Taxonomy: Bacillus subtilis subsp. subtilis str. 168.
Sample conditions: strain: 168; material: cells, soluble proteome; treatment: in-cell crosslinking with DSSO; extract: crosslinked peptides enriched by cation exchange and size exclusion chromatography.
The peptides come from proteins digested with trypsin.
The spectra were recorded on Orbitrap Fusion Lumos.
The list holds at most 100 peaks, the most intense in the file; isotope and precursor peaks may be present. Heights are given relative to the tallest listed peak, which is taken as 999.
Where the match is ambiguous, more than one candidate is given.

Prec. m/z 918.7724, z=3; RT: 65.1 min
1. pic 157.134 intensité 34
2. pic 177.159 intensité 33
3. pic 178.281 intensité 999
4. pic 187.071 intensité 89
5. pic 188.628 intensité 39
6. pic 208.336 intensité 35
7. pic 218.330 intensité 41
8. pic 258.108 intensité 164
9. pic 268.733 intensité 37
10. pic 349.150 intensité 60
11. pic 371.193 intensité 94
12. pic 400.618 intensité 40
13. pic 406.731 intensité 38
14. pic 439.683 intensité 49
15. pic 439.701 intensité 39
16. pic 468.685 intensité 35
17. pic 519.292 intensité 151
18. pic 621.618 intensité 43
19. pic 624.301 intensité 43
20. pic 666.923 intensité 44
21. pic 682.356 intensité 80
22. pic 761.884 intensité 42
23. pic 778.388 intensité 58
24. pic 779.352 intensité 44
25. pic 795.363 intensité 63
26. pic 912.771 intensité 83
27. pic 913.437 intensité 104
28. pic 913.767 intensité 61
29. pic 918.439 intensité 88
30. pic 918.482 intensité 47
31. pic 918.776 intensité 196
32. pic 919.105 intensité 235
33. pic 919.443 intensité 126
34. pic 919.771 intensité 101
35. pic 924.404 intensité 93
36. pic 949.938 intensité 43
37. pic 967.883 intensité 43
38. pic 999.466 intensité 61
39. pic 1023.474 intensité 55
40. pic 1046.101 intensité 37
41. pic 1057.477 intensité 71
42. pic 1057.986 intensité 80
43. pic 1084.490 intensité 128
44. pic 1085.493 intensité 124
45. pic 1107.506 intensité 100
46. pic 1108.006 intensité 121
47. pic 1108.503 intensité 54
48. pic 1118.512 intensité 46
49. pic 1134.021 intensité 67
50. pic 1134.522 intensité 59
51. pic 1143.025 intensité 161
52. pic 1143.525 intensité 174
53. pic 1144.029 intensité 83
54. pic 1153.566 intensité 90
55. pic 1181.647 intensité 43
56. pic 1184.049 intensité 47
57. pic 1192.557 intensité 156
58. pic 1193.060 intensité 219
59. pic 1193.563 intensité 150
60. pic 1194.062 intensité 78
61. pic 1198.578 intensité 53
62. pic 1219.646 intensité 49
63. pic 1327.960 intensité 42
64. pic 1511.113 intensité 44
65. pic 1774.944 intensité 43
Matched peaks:
| m/z | ion |
|---|---|
| 519.292 | y4 |
| 682.356 | y5 +Y |
| 949.938 | y15^2+ |
| 999.466 | y16^2+ +V |
| 1107.506 | y18^2+ +TD |
| 1143.025 | y19^2+ +A |
| 1192.557 | y20^2+ +V |
| 187.071 | b2 +GE |
| 258.108 | b3 +A |
| 371.193 | b4 +I |
| 1118.512 | b20^2+ |
| 1134.021 | y19-H2O^2+ |
| 1184.049 | y20-NH3^2+ |
| 912.771 | parent-H2O^3+ |
| 918.776 | parent^3+ |
| 919.105 | parent^3+ isotope |
| 919.443 | parent^3+ 2nd isotope |
| 919.771 | parent^3+ 3rd isotope |
| 1108.006 | y18^2+ isotope |
| 1108.503 | y18^2+ 2nd isotope |
| 1134.522 | y19-H2O^2+ isotope |
| 1143.525 | y19^2+ isotope |
| 1144.029 | y19^2+ 2nd isotope |
| 1193.060 | y20^2+ isotope |
| 1193.563 | y20^2+ 2nd isotope |
| 1194.062 | y20^2+ 3rd isotope |
Hits: {"GEAIVATDVGQHQM(ox)WSAQFYPFQK": "probable"}
Modified residues: oxidation on M14 | Elemental formula: C125H180N32O37S | Precursor error: +1.7 ppm | Matched intensity: 49% | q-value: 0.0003 | Protein's organism: Bacillus subtilis | Neutral mass: 2753.295 Da | Stretches of unproven order: G1-E2, T7-D8, G10-F19, P21-K24